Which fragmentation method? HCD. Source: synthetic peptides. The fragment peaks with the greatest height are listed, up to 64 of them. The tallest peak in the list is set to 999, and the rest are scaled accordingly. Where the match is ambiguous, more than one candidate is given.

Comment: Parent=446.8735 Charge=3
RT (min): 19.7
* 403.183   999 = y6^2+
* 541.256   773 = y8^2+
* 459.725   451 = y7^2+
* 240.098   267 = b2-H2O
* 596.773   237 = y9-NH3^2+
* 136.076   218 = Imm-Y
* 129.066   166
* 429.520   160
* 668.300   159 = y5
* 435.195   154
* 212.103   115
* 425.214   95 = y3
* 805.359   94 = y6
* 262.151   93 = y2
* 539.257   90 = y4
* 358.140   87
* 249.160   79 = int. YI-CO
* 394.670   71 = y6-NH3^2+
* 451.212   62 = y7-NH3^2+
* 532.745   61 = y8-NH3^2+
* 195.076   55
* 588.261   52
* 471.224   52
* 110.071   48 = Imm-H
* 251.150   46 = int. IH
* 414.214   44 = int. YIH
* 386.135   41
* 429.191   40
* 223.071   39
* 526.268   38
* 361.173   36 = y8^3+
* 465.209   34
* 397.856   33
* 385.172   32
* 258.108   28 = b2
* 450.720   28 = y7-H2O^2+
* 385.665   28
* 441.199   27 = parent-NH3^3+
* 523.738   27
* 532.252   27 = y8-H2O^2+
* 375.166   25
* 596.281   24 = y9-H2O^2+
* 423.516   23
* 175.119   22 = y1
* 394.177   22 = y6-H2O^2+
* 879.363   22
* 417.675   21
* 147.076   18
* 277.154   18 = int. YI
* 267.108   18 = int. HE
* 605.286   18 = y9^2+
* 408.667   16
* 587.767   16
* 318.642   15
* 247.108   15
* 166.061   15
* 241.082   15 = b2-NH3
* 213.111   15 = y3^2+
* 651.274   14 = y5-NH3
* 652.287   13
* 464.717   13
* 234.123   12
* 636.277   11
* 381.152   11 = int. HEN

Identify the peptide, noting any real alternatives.
1) EQYIHENYSR, 99%